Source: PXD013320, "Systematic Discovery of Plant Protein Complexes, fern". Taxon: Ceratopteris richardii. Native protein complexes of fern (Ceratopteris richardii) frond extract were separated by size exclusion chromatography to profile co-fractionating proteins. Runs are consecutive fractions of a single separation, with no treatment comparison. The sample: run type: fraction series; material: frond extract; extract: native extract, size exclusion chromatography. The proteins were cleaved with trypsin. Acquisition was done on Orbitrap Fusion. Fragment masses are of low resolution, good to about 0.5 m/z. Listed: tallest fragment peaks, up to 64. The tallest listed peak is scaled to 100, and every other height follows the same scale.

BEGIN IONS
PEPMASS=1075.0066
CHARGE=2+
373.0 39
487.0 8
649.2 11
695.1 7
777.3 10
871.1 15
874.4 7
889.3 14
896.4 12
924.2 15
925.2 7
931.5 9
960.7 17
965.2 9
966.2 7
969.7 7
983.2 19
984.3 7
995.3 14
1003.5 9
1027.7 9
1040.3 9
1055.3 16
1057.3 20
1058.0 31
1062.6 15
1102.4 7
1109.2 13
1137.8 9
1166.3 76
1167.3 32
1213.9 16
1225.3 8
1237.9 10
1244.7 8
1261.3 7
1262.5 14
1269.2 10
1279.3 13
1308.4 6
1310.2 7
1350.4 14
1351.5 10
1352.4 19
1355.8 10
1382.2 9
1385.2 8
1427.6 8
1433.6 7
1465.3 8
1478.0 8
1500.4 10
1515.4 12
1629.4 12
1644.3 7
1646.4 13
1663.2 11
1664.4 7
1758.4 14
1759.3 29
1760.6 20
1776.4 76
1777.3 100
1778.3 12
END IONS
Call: GSFTQYDALGNAM(ox)QYIPTR 99%
Calculated mass: 2147.9946 Da
Protein match: DUF3598 domain-containing protein (KP509_03G040100, A0A8T2UZ78)
Species: Ceratopteris richardii
Ion assignments:
mz,ion
373.0,y3
649.2,y5
777.3,y6
924.2,y7
925.2,y7 isotope
965.2,b9-H2O
983.2,b9
984.3,b9 isotope
995.3,y8
1040.3,b10
1109.2,y9
1166.3,y10
1167.3,y10 isotope
1225.3,b12
1261.3,y11-H2O
1262.5,y11-NH3
1279.3,y11
1350.4,y12
1351.5,y12 isotope
1465.3,y13
1500.4,b14
1646.4,b15-NH3
1776.4,b16